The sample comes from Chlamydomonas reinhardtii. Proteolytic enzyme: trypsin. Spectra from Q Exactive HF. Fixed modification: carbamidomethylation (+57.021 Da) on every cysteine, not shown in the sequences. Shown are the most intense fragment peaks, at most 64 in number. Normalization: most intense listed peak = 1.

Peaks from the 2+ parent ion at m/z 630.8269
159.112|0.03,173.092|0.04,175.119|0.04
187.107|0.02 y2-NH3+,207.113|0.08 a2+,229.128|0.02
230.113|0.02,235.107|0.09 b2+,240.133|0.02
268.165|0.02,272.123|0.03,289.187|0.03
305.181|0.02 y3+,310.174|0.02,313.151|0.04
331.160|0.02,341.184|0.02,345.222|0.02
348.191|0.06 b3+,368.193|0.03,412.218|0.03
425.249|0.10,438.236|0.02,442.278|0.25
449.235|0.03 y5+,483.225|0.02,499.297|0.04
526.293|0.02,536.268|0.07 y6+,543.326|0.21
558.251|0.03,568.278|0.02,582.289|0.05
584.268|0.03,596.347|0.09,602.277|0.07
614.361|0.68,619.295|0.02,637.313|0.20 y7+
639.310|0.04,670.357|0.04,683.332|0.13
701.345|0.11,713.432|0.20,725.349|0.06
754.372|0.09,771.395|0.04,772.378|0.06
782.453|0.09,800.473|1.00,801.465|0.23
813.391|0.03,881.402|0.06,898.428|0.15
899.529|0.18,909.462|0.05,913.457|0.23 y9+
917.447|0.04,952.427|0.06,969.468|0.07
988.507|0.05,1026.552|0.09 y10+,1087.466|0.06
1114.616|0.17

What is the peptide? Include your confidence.
SFLLYTSGSTGK (confidence 99%)

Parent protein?
Acetyl-coenzyme A synthetase (CHLRE_07g353450v5, A8JFR9), residues 276 to 287.

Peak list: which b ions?
b2 and b3.